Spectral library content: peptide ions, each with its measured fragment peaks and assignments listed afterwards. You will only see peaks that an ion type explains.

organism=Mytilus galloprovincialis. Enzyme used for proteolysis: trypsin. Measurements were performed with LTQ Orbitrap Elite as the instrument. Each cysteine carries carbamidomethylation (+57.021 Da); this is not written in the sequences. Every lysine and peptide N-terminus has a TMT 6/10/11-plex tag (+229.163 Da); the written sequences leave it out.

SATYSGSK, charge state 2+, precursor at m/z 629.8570
136.076 = 43 (Imm-Y)
230.170 = 999 (tag ion)
289.208 = 133 (a1)
317.203 = 215 (b1)
360.245 = 118 (a2)
376.276 = 169 (y1)
388.240 = 224 (b2)
461.293 = 99 (a3)
463.308 = 50 (y2)
471.277 = 27 (b3-H2O)
489.288 = 298 (b3)
520.329 = 118 (y3)
607.362 = 244 (y4)
624.355 = 93 (a4)
652.350 = 134 (b4)
739.385 = 86 (b5)
770.427 = 146 (y5)
796.400 = 54 (b6)
855.437 = 32 (a7)
871.466 = 96 (y6)
883.431 = 46 (b7)
942.510 = 74 (y7)
Certainty: almost certain

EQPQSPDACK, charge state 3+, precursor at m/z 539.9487
101.071 = 38 (Imm-Q)
230.170 = 999 (tag ion)
284.123 = 43 (internal PDA)
331.218 = 195 (a1)
359.214 = 653 (b1)
376.276 = 653 (y1)
459.277 = 135 (a2)
469.261 = 42 (b2-H2O)
470.246 = 103 (b2-NH3)
487.272 = 930 (b2)
536.307 = 360 (y2)
584.326 = 51 (b3)
607.343 = 269 (y3)
712.380 = 211 (b4)
722.372 = 408 (y4)
771.419 = 83 (a5)
799.418 = 163 (b5)
819.422 = 181 (y5)
Certainty: almost certain

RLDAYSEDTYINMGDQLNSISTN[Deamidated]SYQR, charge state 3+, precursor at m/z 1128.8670
101.070 = 53 (Imm-Q)
136.076 = 515 (Imm-Y)
175.119 = 213 (y1)
218.096 = 39 (internal NM-CO)
228.134 = 50 (internal IN)
244.092 = 41 (internal DQ)
246.090 = 51 (internal NM)
286.150 = 142 (y2-NH3)
386.271 = 56 (b1)
391.197 = 38 (internal YIN)
449.214 = 45 (y3-NH3)
466.240 = 58 (y3)
553.272 = 999 (y4)
597.354 = 74 (b3-NH3)
614.383 = 233 (b3)
650.285 = 42 (y5-H2O)
651.275 = 48 (y5-NH3)
668.299 = 302 (y5)
668.390 = 79 (b4-NH3)
685.419 = 36 (b4)
769.344 = 63 (y6)
831.453 = 71 (b5-NH3)
856.379 = 254 (y7)
969.463 = 48 (y8)
1056.493 = 169 (y9)
1153.507 = 36 (y10-NH3)
1162.549 = 99 (b8-NH3)
1170.538 = 201 (y10)
1179.583 = 947 (b8)
1262.615 = 293 (b9-H2O)
1280.628 = 229 (b9)
1394.650 = 54 (y12-NH3)
1714.762 = 53 (y15)
Certainty: almost certain